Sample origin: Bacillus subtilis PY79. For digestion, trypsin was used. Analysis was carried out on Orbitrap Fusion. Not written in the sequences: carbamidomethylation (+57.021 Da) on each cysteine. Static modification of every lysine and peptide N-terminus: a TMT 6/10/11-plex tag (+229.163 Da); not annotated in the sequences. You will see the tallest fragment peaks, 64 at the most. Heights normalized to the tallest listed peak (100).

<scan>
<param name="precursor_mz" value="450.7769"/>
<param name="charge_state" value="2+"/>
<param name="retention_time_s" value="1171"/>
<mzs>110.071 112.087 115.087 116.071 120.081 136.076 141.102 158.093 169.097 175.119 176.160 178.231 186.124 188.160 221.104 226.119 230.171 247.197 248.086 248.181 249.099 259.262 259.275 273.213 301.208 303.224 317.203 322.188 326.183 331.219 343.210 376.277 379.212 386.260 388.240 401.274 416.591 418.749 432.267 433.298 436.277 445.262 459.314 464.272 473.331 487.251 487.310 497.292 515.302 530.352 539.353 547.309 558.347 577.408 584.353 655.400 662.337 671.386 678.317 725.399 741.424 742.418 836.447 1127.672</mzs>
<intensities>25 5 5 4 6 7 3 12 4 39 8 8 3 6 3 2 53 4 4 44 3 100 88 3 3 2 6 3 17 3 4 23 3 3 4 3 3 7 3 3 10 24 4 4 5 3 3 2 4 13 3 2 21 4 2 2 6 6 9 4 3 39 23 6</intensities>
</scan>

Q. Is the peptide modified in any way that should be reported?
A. Nope.

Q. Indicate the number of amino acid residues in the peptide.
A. 7 residues long.

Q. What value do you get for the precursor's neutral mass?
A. Mass (neutral) 899.539 Da, computed as (m/z − 1.00728) × 2.

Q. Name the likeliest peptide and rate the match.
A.
* SAGIPAR (99%)

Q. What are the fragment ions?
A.
  112.087 immonium R-NH3
  158.093 y1-NH3
  175.119 y1
  230.171 whole tag
  317.203 b1
  326.183 y3-NH3
  343.210 y3
  388.240 b2
  445.262 b3
  530.352 a4
  558.347 b4
  584.353 y6
  655.400 b5

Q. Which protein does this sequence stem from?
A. Uncharacterized protein YebA (yebA, P94476), residues 497 to 503.

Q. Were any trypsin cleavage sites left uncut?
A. Missed cleavages: none.

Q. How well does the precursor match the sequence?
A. The calculated m/z equals 450.7769; accordingly, the error equals +0.1 ppm.